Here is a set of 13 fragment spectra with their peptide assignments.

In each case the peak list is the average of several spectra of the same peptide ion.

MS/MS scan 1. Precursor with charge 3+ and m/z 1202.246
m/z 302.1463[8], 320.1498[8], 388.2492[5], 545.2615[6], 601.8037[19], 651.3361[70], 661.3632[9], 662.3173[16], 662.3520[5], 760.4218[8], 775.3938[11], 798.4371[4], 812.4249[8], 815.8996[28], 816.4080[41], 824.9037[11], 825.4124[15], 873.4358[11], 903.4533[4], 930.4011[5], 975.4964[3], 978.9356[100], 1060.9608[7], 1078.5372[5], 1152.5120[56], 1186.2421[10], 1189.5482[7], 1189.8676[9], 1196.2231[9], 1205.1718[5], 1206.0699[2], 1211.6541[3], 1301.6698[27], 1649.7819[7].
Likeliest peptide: HSTPPAALQADIVPSYPPPESDGDESWVWSQIK (90%)
Monoisotopic mass: 3603.7158 Da
Explained intensity: 84%
What each peak is:
- 978.94: y17++
- 651.34: b13++
- 1152.51: y20++
- 816.41: b16-NH3++
- 815.90: b16-H2O++
- 1301.67: b13
- 601.80: b12++
- 662.32: b7
- 825.41: b16++ isotope
- 873.44: b17++
- 775.39: b8
- 824.90: b16++
- 661.36: y5
- 1196.22: parent-H2O+++
- 760.42: y6
- 545.26: b11++
- 388.25: y3
- 930.40: y16++
- 1078.54: b21++
- 903.45: b9

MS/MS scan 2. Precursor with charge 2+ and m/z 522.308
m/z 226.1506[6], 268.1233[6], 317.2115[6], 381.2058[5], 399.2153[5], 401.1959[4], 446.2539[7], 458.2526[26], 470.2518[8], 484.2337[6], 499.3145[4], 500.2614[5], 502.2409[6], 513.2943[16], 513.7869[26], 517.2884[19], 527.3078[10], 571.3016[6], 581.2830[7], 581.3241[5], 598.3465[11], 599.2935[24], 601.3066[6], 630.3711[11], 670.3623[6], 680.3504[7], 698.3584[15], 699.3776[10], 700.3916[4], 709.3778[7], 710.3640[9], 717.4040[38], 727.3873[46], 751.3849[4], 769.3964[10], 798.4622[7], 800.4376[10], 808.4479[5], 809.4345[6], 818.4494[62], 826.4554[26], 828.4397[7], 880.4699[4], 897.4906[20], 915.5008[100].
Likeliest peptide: KPTSIAEVAK (99%)
Monoisotopic mass: 1042.6023 Da
Explained intensity: 83%
What each peak is:
- 915.50: y9
- 818.45: y8
- 727.39: b7
- 717.40: y7
- 826.46: b8
- 458.25: y9++
- 513.79: parent-NH3++
- 599.29: internal PTSIAE
- 897.49: b9
- 517.29: y5
- 513.29: parent-H2O++
- 598.35: b6
- 630.37: y6
- 800.44: y8-H2O
- 527.31: b5
- 710.36: b7-NH3
- 470.25: internal PTSIA
- 709.38: b7-H2O
- 446.25: y4
- 798.46: a8
- 317.21: y3
- 809.43: b8-NH3
- 226.15: b2
- 808.45: b8-H2O
- 500.26: y5-NH3
- 399.22: internal PTSI
- 581.32: b6-NH3
- 880.47: b9-NH3
- 401.20: internal SIAE
- 499.31: a5

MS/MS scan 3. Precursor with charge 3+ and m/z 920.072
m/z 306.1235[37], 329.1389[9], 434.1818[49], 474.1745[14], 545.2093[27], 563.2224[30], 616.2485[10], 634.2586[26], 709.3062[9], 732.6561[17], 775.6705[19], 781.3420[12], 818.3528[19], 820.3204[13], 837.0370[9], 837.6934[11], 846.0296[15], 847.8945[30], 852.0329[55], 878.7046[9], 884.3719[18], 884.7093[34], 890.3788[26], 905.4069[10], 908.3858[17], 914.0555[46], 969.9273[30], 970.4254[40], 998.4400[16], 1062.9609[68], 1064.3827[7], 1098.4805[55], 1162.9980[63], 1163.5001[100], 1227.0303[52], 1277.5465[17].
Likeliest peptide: LANHLTSC(cam)GFQSHLQDEGEAEQTDA (90%)
Monoisotopic mass: 2757.1937 Da
Explained intensity: 74%
What each peak is:
- 1163.50: b21++ isotope
- 1062.96: b19++
- 1163.00: b21++
- 1098.48: b20++
- 1227.03: b22++
- 434.18: y4
- 914.06: parent-H2O+++
- 970.43: b17++ isotope
- 306.12: y3
- 969.93: b17++
- 563.22: y5
- 847.89: b15++
- 545.21: y5-H2O
- 634.26: y6
- 1277.55: b23++
- 998.44: b18++
- 474.17: internal EQTD
- 820.32: y8
- 905.41: b16++
- 616.25: y6-H2O
- 329.14: internal AEQ
- 1064.38: y10

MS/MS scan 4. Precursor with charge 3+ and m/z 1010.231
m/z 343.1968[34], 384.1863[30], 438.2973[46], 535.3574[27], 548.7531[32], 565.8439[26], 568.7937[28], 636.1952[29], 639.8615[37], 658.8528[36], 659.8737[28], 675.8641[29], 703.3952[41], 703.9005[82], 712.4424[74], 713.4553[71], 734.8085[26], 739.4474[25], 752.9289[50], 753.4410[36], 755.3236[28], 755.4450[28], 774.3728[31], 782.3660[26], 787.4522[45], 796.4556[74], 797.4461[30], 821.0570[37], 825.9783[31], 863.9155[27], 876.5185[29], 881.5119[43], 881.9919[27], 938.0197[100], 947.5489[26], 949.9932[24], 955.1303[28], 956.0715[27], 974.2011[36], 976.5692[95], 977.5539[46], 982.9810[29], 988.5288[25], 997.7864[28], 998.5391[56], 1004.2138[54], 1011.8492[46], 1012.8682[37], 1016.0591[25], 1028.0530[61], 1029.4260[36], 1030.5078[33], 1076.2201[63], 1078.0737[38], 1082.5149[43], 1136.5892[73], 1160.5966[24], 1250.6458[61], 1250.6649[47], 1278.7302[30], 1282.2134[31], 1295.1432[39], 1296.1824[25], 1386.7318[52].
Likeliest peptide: KIPVPPSLVAGAFAGVSSTLC(cam)TYPLELIK (90%)
Monoisotopic mass: 3027.6719 Da
Explained intensity: 36%
What each peak is:
- 938.02: b20-H2O++
- 976.57: y8
- 712.44: y6
- 796.46: b17++
- 1136.59: y9
- 1004.21: parent-H2O+++
- 752.93: b16++
- 438.30: b4
- 787.45: b17-H2O++
- 881.51: b19-H2O++
- 703.40: b15++
- 753.44: b16++ isotope
- 675.86: y11++
- 568.79: y9++
- 535.36: b5
- 881.99: b19-NH3++
- 565.84: b12++
- 1296.18: y25++
- 949.99: y17++

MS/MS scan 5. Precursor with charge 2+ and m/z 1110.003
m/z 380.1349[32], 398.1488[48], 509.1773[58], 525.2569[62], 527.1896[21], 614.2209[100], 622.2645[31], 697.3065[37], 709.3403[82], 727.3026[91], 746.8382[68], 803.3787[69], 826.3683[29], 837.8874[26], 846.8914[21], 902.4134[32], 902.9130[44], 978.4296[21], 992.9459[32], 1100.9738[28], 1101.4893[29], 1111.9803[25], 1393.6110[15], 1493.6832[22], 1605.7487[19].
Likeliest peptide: LEGPQPSPGDGTADAVISEYES (90%)
Monoisotopic mass: 2217.9914 Da
Explained intensity: 61%
What each peak is:
- 614.22: y5
- 727.30: y6
- 709.34: b7
- 525.26: b5
- 509.18: y4-H2O
- 398.15: y3
- 380.13: y3-H2O
- 1101.49: parent-H2O++ isotope
- 826.37: y7
- 1100.97: parent-H2O++
- 978.43: b10
- 527.19: y4
- 1605.75: b17
- 1393.61: b15

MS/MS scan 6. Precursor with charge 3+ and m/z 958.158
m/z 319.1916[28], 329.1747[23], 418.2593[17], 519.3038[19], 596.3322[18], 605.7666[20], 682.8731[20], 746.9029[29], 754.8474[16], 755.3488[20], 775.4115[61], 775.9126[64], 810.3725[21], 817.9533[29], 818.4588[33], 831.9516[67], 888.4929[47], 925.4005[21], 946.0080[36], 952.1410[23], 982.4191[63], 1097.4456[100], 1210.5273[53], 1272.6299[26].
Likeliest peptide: IGGTPAVIHYLLEQGLLDGDC(cam)MTVTAK (99%)
Monoisotopic mass: 2871.4511 Da
Explained intensity: 93%
What each peak is:
- 1097.45: y10
- 831.95: b16++
- 775.91: b15++ isotope
- 982.42: y9
- 775.41: b15++
- 1210.53: y11
- 888.49: b17++
- 946.01: b18++
- 746.90: b14++
- 319.19: y3
- 1272.63: y23++
- 952.14: parent-H2O+++
- 329.17: b4
- 925.40: y8
- 810.37: y7
- 605.77: y11++
- 755.35: y14++ isotope
- 682.87: b13++
- 519.30: y5
- 596.33: b7
- 418.26: y4
- 754.85: y14++

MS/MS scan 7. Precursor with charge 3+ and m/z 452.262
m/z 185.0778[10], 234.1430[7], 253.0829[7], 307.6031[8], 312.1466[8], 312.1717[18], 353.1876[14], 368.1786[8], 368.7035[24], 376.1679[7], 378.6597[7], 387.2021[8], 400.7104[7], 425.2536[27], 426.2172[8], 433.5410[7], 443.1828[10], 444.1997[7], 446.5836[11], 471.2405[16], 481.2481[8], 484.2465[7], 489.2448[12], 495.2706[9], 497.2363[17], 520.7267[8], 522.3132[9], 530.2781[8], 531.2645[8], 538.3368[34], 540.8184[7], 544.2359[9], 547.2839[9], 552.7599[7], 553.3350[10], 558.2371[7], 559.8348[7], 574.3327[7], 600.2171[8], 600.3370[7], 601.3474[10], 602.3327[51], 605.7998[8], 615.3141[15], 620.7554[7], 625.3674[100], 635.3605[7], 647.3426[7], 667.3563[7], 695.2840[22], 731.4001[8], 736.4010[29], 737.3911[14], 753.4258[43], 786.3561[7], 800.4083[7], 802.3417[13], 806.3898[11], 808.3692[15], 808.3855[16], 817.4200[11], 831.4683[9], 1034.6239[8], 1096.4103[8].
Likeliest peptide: HHTLLQSLLHR (99%)
Monoisotopic mass: 1353.7630 Da
Explained intensity: 47%
What each peak is:
- 625.37: y5
- 602.33: b5
- 753.43: y6
- 538.34: y4
- 736.40: y6-NH3
- 425.25: y3
- 368.70: y6-NH3++
- 312.17: y2
- 471.24: b4-H2O
- 489.24: b4
- 817.42: b7
- 446.58: parent-NH3+++
- 540.82: y9++
- 574.33: a5
- 600.34: y10-H2O++
- 376.17: b3

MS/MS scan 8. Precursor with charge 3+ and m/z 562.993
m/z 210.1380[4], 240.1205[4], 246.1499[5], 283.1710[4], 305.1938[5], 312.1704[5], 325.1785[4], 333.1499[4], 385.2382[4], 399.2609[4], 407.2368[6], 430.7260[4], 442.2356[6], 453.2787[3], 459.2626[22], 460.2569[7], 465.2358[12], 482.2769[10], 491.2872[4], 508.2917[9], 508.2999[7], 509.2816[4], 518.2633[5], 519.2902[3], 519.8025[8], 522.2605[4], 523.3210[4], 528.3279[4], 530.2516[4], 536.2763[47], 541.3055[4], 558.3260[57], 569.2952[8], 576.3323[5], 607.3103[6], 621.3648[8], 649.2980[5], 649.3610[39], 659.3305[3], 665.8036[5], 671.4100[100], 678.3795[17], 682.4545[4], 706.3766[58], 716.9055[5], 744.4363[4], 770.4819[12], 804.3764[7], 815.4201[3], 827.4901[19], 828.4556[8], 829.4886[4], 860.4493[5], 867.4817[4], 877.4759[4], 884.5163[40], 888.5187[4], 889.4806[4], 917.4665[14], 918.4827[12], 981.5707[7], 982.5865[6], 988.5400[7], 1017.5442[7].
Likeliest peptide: HVLDALGPGGVLVNVAR (99%)
Monoisotopic mass: 1685.9577 Da
Explained intensity: 76%
What each peak is:
- 671.41: y6
- 706.38: b7
- 558.33: y5
- 536.28: b5
- 884.52: y9
- 649.36: b6
- 459.26: y4
- 827.49: y8
- 678.38: a7
- 917.47: b10
- 770.48: y7
- 918.48: b10 isotope
- 465.24: b4
- 621.36: a6
- 519.80: y11++
- 981.57: y10
- 442.24: y4-NH3
- 982.59: y10 isotope
- 246.15: y2
- 716.91: y15-H2O++
- 518.26: b5-H2O
- 860.45: b9
- 576.33: y12++
- 325.18: b6++
- 430.73: b9++
- 491.29: y10++
- 867.48: y9-NH3
- 523.32: internal PGGVLV
- 889.48: a10
- 541.31: y5-NH3

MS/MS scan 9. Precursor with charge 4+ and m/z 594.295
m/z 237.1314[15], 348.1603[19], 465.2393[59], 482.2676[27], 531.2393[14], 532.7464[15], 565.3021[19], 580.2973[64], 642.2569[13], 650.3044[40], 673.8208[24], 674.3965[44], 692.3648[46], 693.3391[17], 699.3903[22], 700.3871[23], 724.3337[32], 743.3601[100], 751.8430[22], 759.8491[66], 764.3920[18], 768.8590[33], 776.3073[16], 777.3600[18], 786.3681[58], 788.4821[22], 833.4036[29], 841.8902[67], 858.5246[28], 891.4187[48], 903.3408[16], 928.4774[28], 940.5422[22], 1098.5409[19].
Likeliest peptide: HVEVQVFGDQHGNAIYLYER (90%)
Monoisotopic mass: 2373.1502 Da
Explained intensity: 51%
What each peak is:
- 743.36: y5
- 841.89: y14++
- 759.85: b14++
- 580.30: y4
- 465.24: b4
- 891.42: y15++
- 692.36: b6
- 724.33: b13++
- 673.82: y11-NH3++
- 348.16: b3-H2O
- 1098.54: y9
- 237.13: b2

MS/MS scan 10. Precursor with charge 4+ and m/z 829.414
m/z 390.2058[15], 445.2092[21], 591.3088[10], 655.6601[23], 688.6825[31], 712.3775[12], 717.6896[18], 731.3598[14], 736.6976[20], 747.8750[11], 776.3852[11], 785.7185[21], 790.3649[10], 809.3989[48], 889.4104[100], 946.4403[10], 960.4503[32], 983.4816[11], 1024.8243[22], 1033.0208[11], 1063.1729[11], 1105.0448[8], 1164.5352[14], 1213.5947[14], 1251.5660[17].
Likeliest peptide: KNPPPPAHPRPPHPDTPMVSGFAPGDMVWGK (90%)
Monoisotopic mass: 3313.6277 Da
Explained intensity: 79%
What each peak is:
- 889.41: y8
- 809.40: b23+++
- 960.45: y9
- 688.68: b19+++
- 655.66: b18+++
- 1024.82: y29+++
- 785.72: b22+++
- 445.21: y8++
- 736.70: b21+++
- 717.69: b20+++
- 1251.57: y12
- 390.21: y3
- 1213.59: b23++
- 1164.54: y11
- 712.38: b13++

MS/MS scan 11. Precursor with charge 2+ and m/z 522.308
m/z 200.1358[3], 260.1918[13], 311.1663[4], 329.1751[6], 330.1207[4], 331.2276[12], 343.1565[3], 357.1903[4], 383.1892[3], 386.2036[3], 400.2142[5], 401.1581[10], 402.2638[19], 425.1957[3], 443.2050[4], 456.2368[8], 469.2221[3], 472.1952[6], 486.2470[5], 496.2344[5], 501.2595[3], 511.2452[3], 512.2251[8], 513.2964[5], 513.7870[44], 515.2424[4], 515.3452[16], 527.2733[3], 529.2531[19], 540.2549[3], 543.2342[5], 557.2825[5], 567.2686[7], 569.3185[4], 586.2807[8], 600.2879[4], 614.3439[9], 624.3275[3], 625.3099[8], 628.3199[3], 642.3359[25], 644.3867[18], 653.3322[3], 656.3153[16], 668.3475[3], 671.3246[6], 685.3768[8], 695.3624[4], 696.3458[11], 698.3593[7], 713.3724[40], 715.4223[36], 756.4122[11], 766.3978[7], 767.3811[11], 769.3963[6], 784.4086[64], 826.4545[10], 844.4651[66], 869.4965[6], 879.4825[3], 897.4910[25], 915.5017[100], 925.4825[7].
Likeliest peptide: KAEAEIAALK (99%)
Monoisotopic mass: 1042.6023 Da
Explained intensity: 83%
Organism: Zea mays
What each peak is:
- 915.50: y9
- 844.47: y8
- 784.41: b8
- 513.79: parent-NH3++
- 713.37: b7
- 715.42: y7
- 642.34: b6
- 897.49: b9
- 529.25: b5
- 402.26: y4
- 644.39: y6
- 515.35: y5
- 260.19: y2
- 331.23: y3
- 696.35: b7-NH3
- 767.38: b8-NH3
- 756.41: a8
- 401.16: internal AEAE
- 826.45: y8-H2O
- 614.34: a6
- 685.38: a7
- 625.31: b6-NH3
- 512.23: b5-NH3
- 766.40: b8-H2O
- 869.50: a9
- 329.18: b3
- 513.30: parent-H2O++
- 400.21: b4
- 330.12: internal EAE
- 695.36: b7-H2O
- 311.17: b3-H2O
- 357.19: b7++
- 443.21: internal EAEI
- 501.26: a5
- 200.14: b2
- 879.48: b9-H2O
- 511.25: b5-H2O
- 383.19: b4-NH3
- 624.33: b6-H2O

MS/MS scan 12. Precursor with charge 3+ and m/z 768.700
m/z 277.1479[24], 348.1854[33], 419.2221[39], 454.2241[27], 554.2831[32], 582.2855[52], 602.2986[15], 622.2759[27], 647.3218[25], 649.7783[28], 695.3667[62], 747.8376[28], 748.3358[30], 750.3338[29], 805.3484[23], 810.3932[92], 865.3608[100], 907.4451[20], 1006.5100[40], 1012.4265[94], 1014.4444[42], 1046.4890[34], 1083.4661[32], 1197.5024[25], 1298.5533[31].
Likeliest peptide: IYAAYIDPVTNAFDQTQMDK (99%)
Monoisotopic mass: 2303.0780 Da
Explained intensity: 85%
What each peak is:
- 865.36: y7
- 1012.43: y8
- 810.39: b7
- 695.37: b6
- 582.29: b5
- 1006.51: b9
- 419.22: b4
- 348.19: b3
- 1083.47: y9
- 554.28: a5
- 1298.55: y11
- 748.34: y13++ isotope
- 750.33: y6
- 649.78: y11++
- 747.84: y13++
- 622.28: y5
- 1197.50: y10
- 277.15: b2
- 805.35: y14++
- 907.45: b8

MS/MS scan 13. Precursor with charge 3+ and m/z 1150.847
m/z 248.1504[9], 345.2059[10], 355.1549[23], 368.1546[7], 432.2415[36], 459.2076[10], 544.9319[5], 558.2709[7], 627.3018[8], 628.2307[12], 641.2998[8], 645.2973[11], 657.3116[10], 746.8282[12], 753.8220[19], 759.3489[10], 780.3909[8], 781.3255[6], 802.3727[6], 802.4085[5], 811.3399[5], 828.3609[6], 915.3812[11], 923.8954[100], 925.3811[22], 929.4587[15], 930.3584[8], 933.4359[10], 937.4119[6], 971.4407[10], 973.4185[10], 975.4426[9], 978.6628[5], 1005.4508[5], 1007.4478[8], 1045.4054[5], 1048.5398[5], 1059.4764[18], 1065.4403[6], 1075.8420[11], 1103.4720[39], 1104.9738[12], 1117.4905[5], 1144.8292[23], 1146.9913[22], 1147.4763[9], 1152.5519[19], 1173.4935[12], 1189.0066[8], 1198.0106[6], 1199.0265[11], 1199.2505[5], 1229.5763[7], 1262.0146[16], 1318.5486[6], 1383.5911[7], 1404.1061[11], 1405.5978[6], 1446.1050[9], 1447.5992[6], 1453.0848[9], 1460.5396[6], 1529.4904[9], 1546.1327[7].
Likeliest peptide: IEESVSNGLETSGSDVPEQSADNTSDQNQSPTK (90%)
Monoisotopic mass: 3449.5190 Da
Explained intensity: 44%
What each peak is:
- 923.90: y17++
- 432.24: y4
- 355.15: internal PEQ
- 1144.83: parent-H2O+++
- 929.46: b9
- 746.83: y14++
- 645.30: b6
- 915.38: y17-NH3++
- 459.21: b4
- 345.21: y3
- 973.42: y18++
- 657.31: y6-NH3
- 759.35: b7
- 248.15: y2
- 627.30: b6-H2O
- 558.27: b5
- 1229.58: b12-NH3
- 1065.44: y20-H2O++
- 1405.60: y13
- 802.37: y15-NH3++
- 802.41: y7

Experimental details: The sample analysed here came from Zea mays. Fragmentation type: CID.